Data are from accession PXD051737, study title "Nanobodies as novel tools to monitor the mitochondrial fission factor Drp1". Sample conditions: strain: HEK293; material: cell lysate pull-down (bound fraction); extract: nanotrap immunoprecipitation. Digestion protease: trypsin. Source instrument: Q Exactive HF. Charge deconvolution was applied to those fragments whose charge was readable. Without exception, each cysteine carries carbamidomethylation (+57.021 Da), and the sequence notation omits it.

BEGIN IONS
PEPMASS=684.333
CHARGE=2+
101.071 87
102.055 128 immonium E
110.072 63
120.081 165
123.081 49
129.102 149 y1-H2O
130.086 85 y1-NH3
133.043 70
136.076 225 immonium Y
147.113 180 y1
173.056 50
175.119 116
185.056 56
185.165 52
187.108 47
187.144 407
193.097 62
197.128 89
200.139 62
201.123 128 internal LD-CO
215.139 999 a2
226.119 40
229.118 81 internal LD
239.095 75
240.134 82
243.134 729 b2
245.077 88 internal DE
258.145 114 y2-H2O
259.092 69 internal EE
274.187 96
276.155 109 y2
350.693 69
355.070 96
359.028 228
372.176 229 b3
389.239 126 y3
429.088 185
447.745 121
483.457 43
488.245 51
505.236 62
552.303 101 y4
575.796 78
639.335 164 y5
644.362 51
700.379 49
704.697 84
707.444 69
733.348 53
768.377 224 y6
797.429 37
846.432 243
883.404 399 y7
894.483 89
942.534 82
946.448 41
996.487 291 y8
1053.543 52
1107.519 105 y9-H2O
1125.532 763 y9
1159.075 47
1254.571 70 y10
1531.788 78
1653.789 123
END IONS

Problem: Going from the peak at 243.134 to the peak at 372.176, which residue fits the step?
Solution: With a residue mass of 129.043, glutamate (E) matches the gap of 129.042.

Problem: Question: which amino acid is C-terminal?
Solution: K, that is, lysine.

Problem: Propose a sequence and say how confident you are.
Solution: LEELDESYIEK
How sure: near certain, 99%

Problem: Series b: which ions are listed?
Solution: b2 and b3.

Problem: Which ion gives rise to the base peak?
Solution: The ion a2 gives the peak at m/z 215.139; it corresponds to the first 2 residues (LE), charge 1+, minus CO.